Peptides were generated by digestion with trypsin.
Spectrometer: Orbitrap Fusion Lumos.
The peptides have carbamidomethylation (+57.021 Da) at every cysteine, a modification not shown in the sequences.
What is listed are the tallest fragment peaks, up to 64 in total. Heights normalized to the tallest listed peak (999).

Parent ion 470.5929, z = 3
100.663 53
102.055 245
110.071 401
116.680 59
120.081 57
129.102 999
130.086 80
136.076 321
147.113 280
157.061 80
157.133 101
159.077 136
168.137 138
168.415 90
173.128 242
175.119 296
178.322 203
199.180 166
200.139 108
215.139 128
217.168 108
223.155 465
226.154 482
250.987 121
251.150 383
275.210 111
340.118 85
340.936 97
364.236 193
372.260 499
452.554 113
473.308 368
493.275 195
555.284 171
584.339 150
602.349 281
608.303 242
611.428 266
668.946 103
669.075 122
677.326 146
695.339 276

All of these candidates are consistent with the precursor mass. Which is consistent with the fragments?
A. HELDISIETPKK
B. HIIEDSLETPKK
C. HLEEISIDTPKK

B
The matched b and y ions number 7 for A, 10 for B and 5 for C.

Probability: 0.99
Peak identities: immonium E at 102.055, immonium H at 110.071, y1-H2O+ at 129.102, y1-NH3+ at 130.086, y1+ at 147.113, a2+ at 223.155, internal PK at 226.154, b2+ at 251.150, y2+ at 275.210, b3+ at 364.236, y3+ at 372.260, y4+ at 473.308, b4+ at 493.275, y5-H2O+ at 584.339, y5+ at 602.349, b5+ at 608.303, b6-H2O+ at 677.326, b6+ at 695.339